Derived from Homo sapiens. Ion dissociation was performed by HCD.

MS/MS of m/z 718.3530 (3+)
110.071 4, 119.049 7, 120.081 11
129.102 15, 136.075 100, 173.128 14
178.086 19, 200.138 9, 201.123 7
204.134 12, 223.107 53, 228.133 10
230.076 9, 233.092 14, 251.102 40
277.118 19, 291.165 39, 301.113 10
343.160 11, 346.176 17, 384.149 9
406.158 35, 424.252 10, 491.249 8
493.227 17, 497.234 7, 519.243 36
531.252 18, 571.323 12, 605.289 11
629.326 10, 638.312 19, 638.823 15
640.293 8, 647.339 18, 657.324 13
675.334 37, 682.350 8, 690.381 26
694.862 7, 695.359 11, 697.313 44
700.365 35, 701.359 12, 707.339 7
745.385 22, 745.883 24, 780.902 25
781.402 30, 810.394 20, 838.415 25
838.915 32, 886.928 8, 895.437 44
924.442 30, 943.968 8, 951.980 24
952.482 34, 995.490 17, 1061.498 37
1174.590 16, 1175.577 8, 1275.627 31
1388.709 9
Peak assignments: 204.134 (y2), 291.165 (y3), 493.227 (y5), 640.293 (y6), 697.313 (y7), 810.394 (y8), 924.442 (y9), 1061.498 (y10), 531.252 (y10++), 1174.590 (y11), 1275.627 (y12), 638.312 (y12++), 1388.709 (y13), 694.862 (y13++), 745.385 (y14++), 780.902 (y15++), 838.415 (y16++), 895.437 (y17++), 951.980 (y18++), 995.490 (y19++), 251.102 (b2), 129.102 (y1-H2O), 886.928 (y17-NH3++), 233.092 (b2-H2O), 346.176 (b3-H2O), 223.107 (a2), 173.128 (int(SL-CO)), 200.138 (int(LN-CO)), 201.123 (int(SL)), 228.133 (int(LN)), 230.076 (int(ND)), 301.113 (int(NDA)), 343.160 (int(LND)), 110.071 (imm. H), 120.081 (imm. F), 136.075 (imm. Y), 695.359 (y13++ isotope), 745.883 (y14++ isotope), 781.402 (y15++ isotope), 838.915 (y16++ isotope), 952.482 (y18++ isotope)
Call: YSLNDATITLHNIGFSDSGK
Assignment confidence: confident, 99%
Lower-ranked matches: none found
PTMs: none | Chemical formula: C94H145N25O33 | Calculated mass: 2152.0437 Da | Precursor error: -3.0 ppm | From protein: Nectin-3 (NECTIN3, Q9NQS3) | Taxon: Homo sapiens